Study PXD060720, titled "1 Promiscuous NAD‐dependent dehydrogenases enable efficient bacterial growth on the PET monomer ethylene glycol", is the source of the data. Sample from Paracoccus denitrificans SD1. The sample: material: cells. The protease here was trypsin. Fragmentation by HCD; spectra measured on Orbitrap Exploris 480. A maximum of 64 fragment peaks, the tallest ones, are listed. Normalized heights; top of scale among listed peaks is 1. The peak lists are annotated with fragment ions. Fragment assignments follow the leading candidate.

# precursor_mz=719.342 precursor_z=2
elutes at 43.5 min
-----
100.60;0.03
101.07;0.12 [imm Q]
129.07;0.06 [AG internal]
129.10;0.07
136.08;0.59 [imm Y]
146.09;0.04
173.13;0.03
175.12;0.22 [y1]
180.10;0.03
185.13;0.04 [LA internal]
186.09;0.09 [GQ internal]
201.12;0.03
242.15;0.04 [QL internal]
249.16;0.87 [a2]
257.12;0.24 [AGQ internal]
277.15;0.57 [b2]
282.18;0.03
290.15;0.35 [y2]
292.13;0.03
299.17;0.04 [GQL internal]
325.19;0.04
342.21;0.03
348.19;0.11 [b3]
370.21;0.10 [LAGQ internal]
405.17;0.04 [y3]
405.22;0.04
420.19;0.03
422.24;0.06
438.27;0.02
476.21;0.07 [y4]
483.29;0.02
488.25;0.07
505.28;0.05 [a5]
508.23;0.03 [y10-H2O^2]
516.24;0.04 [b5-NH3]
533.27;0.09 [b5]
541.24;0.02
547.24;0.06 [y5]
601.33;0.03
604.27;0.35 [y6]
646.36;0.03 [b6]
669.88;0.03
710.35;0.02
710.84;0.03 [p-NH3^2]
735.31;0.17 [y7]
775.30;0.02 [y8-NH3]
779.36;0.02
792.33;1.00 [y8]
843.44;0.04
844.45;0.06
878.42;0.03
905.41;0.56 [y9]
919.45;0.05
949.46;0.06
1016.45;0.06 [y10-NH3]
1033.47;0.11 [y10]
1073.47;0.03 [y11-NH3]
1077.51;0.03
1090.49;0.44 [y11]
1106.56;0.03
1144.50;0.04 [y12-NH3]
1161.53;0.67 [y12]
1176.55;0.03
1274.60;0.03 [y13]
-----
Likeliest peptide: YLAGQLGMGAADDR (0.99)
PTMs: none
Elemental formula: C60H96N18O21S
Theoretical neutral mass: 1436.6718 Da
Matched intensity: 88%
Bonds covered: 13 of 13
Protein match: UDP-N-acetylmuramoylalanine--D-glutamate ligase (murD, A1AZK7)
Position in protein: 237-250
Species: Paracoccus denitrificans
Residues the ladder does not order: none